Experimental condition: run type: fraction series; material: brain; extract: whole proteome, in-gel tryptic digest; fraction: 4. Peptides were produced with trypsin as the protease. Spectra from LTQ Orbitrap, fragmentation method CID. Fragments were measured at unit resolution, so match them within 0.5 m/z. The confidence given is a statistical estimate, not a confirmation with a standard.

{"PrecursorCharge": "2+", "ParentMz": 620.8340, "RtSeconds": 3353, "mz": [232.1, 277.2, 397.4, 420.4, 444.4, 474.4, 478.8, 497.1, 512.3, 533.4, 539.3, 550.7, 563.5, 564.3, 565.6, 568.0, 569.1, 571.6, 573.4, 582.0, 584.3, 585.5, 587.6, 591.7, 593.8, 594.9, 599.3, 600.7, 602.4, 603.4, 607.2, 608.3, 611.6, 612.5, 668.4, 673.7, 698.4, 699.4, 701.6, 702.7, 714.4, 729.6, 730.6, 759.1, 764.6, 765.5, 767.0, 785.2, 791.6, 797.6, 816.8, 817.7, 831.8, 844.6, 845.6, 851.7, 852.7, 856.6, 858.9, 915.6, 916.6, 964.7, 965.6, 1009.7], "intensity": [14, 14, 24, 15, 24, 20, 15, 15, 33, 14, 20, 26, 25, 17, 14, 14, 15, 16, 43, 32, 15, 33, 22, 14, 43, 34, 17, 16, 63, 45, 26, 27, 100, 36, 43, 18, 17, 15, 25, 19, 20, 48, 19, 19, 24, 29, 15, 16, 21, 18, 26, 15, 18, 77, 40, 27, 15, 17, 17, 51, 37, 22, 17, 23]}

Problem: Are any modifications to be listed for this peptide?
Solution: None to report.

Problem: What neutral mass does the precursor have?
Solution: A neutral mass of 1239.653 Da follows from (m/z − 1.00728) × 2.

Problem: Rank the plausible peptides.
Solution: DPLADGVEVLGR
How sure: 90%

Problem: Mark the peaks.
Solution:
- y2, 232.1
- y4, 444.4
- y5, 573.4
- y7, 729.6
- y8, 844.6
- y9, 915.6
- y11++, 563.5
- b4, 397.4
- b5, 512.3
- b7, 668.4
- b10, 1009.7
- precursor-H2O++, 611.6
- y7 isotope, 730.6
- y8 isotope, 845.6
- y9 isotope, 916.6

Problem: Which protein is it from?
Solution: Membrane-associated phosphatidylinositol transfer protein 1 (Pitpnm1, O35954), residues 608 to 619.

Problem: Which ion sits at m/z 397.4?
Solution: m/z 397.4: b4, the first 4 residues (DPLA), charge 1+.

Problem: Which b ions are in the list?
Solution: b4, b5, b7 and b10.

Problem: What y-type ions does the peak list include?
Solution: y2, y4, y5, y7, y8, y9 and y11.